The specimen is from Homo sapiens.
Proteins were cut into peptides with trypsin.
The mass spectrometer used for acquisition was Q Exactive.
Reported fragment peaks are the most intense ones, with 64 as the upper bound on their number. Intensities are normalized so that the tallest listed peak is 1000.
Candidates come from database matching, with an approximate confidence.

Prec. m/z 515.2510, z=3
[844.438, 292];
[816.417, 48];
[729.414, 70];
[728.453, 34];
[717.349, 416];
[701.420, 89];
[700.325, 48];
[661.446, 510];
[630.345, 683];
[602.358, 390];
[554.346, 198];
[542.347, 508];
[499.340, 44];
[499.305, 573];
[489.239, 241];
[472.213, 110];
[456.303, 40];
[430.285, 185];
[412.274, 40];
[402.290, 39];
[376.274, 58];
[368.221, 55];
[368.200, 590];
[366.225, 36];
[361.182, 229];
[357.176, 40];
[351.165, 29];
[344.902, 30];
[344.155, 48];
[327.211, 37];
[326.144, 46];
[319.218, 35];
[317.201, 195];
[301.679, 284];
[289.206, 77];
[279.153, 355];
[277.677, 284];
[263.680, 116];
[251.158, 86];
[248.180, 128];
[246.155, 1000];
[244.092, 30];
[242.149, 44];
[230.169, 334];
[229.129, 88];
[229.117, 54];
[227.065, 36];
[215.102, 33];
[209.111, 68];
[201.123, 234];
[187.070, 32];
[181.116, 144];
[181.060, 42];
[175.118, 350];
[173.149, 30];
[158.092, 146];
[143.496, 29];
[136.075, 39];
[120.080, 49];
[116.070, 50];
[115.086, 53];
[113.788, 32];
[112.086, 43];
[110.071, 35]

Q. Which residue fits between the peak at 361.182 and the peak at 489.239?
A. A difference of 128.057 is observed; it matches glutamine (Q), residue mass 128.059.

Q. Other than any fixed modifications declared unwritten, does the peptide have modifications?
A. Yes, the peptide is modified: a TMT 6/10/11-plex tag on the N-terminus and phosphorylation on S3.

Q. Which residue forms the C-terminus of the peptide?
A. The residue is arginine (R).

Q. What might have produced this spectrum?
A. [+229.1629]-SLS[+79.9663]MVDLQDAR (0.99)

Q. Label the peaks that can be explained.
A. 246.155 (y2+); 630.345 (b4-H3PO4+); 499.305 (b3-H3PO4+); 717.349 (y6+); 175.118 (y1+); 230.169 (intact tag); 844.438 (b6-H3PO4+); 489.239 (y4+); 201.123 (internal-DL-CO); 361.182 (y3+); 317.201 (b1+); 430.285 (b2+); 158.092 (y1-NH3+); 472.213 (y4-NH3+); 229.129 (y2-NH3+); 289.206 (a1+); 729.414 (b5-H3PO4+); 229.117 (internal-DL); 344.155 (y3-NH3+); 816.417 (y7+); 700.325 (y6-NH3+); 242.149 (internal-LQ); 112.086 (immonium R-NH3); 357.176 (internal-DLQ); 412.274 (b2-H2O+); 402.290 (a2+); 215.102 (internal-VD); 187.070 (internal-DA); 244.092 (internal-QD)

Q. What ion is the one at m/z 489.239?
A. m/z 489.239 is labelled y4+, which refers to the last 4 residues (QDAR), charge 1+.

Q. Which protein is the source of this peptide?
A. Disabled homolog 2-interacting protein (DAB2IP, Q5VWQ8), residues 745 to 755.

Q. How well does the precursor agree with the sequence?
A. The error is -0.3 ppm relative to the theoretical m/z of 515.2511.